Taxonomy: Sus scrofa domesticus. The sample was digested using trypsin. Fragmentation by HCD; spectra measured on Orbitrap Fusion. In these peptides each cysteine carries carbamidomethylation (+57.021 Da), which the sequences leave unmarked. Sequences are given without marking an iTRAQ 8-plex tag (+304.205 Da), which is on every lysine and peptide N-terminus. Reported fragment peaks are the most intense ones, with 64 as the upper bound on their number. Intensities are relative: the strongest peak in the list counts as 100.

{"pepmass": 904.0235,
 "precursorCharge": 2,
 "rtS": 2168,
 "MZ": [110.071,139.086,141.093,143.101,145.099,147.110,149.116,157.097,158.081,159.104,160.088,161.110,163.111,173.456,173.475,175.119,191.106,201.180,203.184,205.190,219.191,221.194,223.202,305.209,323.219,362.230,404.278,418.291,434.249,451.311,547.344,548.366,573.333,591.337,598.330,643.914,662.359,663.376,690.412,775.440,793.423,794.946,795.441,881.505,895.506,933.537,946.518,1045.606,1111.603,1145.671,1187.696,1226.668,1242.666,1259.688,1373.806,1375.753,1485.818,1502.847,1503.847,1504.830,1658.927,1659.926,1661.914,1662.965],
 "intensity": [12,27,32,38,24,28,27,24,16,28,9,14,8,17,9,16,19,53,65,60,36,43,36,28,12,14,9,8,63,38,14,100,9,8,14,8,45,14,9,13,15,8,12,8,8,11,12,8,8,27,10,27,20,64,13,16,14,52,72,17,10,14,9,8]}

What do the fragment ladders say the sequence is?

Neutral precursor mass: 1806.032 Da, from m/z 904.0235 at charge 2+.

The y series goes from the C-terminus, and its starting value is water plus a proton (19.018):
y1 451.311: +432.293 = K(+304.21)
y2 548.366: +97.055 = P
y 933.537: +385.171 = residues not identified by this step
y 1145.671: +212.134 = a gap that could be L/I + V
From the last y ion to the intact peptide (MH+): 661.37 = residues not identified by this step

b series, read from the N-terminus, beginning at a proton (1.007):
b1 434.249: +433.242 = E with the terminal +304.21
b2 547.344: +113.095 = L/I
b3 662.359: +115.015 = D
b4 775.440: +113.081 = L/I
b 1259.688: +484.248 = residues not identified by this step
Mass difference, last b ion to MH+ minus H2O: 529.34 = a gap that could be K(+304.21) + P

Across the two ladders, b 775.440 to the complement of y 933.537: 99.07 = V

Combined: ELDLV<385.171>PK. These steps give only the mass of each gap. Any L could be I.

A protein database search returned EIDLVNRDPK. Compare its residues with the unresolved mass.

385.171: NRD, 385.171 by calculation
Total: 1806.046 Da calculated, 1806.032 Da from the precursor.

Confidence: 0.99
Labelled peaks: 451.311 [y(1)], 548.366 [y(2)], 933.537 [y(5)], 1145.671 [y(7)], 1373.806 [y(9)], 434.249 [b(1)], 547.344 [b(2)], 662.359 [b(3)], 775.440 [b(4)], 1259.688 [b(8)], 1242.666 [b(8)-NH3], 895.506 [precursor-NH3++], 305.209 [whole tag]